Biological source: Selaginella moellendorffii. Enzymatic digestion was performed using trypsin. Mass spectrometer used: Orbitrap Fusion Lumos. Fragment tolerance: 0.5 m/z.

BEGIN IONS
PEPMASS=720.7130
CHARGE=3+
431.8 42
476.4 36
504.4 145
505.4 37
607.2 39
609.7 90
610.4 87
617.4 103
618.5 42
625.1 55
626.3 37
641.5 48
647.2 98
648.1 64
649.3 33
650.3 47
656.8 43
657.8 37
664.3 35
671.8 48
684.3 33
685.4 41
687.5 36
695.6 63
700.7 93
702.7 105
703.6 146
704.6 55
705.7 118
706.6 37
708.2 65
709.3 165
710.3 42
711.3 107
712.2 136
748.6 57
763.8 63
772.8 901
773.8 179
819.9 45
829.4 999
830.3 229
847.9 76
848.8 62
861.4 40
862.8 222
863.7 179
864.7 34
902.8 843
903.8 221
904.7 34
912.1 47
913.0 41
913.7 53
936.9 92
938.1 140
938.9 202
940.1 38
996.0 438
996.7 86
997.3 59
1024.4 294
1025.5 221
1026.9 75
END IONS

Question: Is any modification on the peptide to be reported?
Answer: No modifications to list.

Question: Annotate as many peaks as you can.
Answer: 700.7 [y12^2] | 772.8 [y14^2] | 829.4 [y15^2] | 902.8 [y16^2] | 938.1 [y17^2] | 996.0 [y18^2] | 1024.4 [y19^2] | 504.4 [b5] | 617.4 [b6] | 505.4 [b5 iso1]

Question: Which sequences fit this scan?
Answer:
#1 LGDAFISGTSSVYPFTELKK - high

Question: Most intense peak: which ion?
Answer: m/z 829.4 is assigned as y15^2, that is, the last 15 residues (ISGTSSVYPFTELKK), charge 2+.